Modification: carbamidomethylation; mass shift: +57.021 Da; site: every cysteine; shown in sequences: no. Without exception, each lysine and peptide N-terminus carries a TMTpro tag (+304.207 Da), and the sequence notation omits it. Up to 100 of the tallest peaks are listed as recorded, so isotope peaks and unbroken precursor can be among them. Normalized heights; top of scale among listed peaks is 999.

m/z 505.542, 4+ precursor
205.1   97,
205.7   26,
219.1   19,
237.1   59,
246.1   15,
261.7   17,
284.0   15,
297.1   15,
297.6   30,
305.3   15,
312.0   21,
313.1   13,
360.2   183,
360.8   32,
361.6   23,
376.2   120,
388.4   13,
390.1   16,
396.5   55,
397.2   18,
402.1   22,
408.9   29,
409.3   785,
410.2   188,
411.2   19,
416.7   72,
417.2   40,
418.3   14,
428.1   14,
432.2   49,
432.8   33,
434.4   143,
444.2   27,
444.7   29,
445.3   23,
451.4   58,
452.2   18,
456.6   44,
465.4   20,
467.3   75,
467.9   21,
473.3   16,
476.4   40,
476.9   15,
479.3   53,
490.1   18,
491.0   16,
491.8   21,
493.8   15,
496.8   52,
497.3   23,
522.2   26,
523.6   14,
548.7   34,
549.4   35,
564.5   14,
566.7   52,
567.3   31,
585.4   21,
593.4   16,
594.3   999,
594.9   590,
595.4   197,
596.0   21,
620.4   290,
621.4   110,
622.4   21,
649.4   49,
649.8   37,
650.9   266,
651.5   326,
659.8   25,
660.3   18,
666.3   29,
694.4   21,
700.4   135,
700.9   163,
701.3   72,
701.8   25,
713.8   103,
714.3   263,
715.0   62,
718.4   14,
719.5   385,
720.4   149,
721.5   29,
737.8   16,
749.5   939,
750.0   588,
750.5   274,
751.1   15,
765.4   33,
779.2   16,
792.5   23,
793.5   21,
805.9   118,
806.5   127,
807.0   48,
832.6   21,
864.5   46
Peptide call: APFVLPRPDEALPHR (prob. 99%)
Mods: only the fixed ones; Elemental formula: C87[13C]7H148N24[15N]2O23; Calculated mass: 2018.1386 Da; Matched intensity: 54%; Cleavages seen: 7 of 14; Protein match: acetyl-CoA C-acyltransferase (KY5_7306, A0A291QLH1); Location: 123-137; Taxon: Streptomyces formicae; Measured neutral mass: 2018.139 Da; Order not shown by the fragments: P2-F3, P6-E10, P13-R15
Marked peaks:
| m/z | ion |
|---|---|
| 205.1 | y3^2+ |
| 360.2 | b4^2+ |
| 376.2 | b1 |
| 409.3 | y3 |
| 410.2 | y3 isotope |
| 434.4 | y11^3+ |
| 522.2 | y4 |
| 594.3 | y10^2+ |
| 620.4 | b3 |
| 621.4 | b3 isotope |
| 650.9 | y11^2+ |
| 700.9 | y12^2+ |
| 714.3 | b10^2+ |
| 719.5 | b4 |
| 720.4 | b4 isotope |
| 749.5 | b11^2+ |
| 806.5 | b12^2+ |
| 832.6 | b5 |

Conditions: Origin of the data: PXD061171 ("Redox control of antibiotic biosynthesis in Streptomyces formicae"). The sample was prepared from Streptomyces formicae. Conditions of this sample: material: whole-cell biomass; medium: SFM agar; time: 5 days growth. The enzyme used for digestion was trypsin. MS2 spectra: CID, acquired on Orbitrap Eclipse. Low-resolution MS/MS; allow 0.5 m/z on fragment masses.